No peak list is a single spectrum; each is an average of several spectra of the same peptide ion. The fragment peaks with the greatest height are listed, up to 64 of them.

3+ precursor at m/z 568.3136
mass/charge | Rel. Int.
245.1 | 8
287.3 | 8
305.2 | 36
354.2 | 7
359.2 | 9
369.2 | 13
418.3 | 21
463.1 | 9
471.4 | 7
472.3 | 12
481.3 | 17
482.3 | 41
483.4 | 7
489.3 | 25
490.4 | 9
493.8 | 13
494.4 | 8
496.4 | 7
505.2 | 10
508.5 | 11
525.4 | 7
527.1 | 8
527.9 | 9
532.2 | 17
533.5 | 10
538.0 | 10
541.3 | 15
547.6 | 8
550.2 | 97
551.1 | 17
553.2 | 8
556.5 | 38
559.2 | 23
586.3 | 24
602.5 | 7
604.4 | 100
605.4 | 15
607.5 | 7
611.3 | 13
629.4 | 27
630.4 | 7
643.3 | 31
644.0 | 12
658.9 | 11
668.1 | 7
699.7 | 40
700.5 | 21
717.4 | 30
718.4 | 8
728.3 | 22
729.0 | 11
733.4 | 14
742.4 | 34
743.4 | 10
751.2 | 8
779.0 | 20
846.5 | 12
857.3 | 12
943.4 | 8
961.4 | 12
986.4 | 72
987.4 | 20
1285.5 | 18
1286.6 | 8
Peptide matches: {"SPAIIFIDELDAIGTK": "almost certain"}
Theoretical neutral mass: 1701.9189 Da | Protein match: 26S proteasome regulatory subunit 6A (tbp1, O14126) | Location: 278-293 | Organism: Schizosaccharomyces pombe
Marked peaks: y3 305.2 | y4 418.3 | y5 489.3 | y5^2 245.1 | y6 604.4 | y7 717.4 | y7^2 359.2 | y8 846.5 | y9 961.4 | y9^2 481.3 | y10^2 538.0 | y12^2 668.1 | b4 369.2 | b5 482.3 | b6 629.4 | b7 742.4 | b9 986.4 | b9^2 493.8 | b10^2 550.2 | b12^2 643.3 | b13^2 699.7 | b14^2 728.3 | b15^2 779.0 | y5-H2O 471.4 | y6-H2O 586.3 | y11-H2O^2 602.5 | y12-H2O^2 658.9 | b10-H2O^2 541.3 | y5-NH3 or y9-H2O^2 472.3 | y11^2 or b6-H2O 611.3 | b5 isotope 483.4 | y5 isotope 490.4 | y6 isotope 605.4 | b6 isotope 630.4 | y7 isotope 718.4 | b7 isotope 743.4 | b9 isotope 987.4

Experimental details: The sample was prepared from Schizosaccharomyces pombe. Tandem mass spectra were obtained by CID. The fragment scans are low resolution (about ±0.5 m/z).